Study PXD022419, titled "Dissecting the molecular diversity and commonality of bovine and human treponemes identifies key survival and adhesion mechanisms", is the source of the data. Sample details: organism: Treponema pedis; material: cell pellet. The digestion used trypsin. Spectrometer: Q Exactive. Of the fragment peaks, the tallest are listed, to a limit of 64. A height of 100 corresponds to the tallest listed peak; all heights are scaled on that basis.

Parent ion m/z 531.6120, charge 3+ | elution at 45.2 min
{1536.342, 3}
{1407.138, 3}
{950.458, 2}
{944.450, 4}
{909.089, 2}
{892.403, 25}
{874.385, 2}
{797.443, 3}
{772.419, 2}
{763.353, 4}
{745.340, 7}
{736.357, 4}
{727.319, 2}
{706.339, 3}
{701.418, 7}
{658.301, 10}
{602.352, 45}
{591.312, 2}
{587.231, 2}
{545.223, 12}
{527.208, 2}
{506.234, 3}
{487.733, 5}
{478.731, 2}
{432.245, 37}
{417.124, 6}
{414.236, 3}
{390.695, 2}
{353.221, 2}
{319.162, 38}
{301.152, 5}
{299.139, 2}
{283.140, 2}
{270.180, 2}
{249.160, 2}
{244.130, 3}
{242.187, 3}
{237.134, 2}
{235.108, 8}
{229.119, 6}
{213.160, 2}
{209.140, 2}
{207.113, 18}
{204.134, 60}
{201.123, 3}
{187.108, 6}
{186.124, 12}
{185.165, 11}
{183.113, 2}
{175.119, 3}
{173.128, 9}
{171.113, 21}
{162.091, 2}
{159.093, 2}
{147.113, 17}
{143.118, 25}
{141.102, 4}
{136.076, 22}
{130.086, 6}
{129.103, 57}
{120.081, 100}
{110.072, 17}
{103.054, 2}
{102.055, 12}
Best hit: FSLKDDGEVAVLDGK
P(correct): 99%
Also possible: none found
Chemical formula: C70H113N17O25
Theoretical neutral mass: 1591.8094 Da
Explained intensity: 82%
Bond coverage: 10 of 14
Protein match: Lysine--tRNA ligase (lysK, S6A0Z2)
Location: 436-450
Stretches of unproven order: F1-S2, L3-D5, A10-V11
Fragment assignments: [(120.08, "imm(F)"), (204.13, "y2"), (129.10, "y1-18"), (602.35, "y6"), (319.16, "y3"), (432.25, "y4"), (892.40, "b8"), (143.12, "internal VA-28"), (171.11, "internal VA"), (207.11, "a2"), (147.11, "y1"), (102.06, "imm(E)"), (186.12, "y2-18"), (185.17, "internal VL-28"), (173.13, "internal SL-28"), (235.11, "b2"), (701.42, "y7"), (187.11, "y2-17"), (417.12, "internal DDGE"), (130.09, "y1-17"), (229.12, "internal EV"), (301.15, "y3-18"), (487.73, "b9-17(2+)"), (763.35, "b7"), (706.34, "b6"), (414.24, "y4-18"), (242.19, "internal LK"), (244.13, "internal KD"), (201.12, "internal SL"), (213.16, "internal VL"), (874.39, "b8-18"), (591.31, "b5"), (183.11, "internal SL-18"), (270.18, "internal VAV")]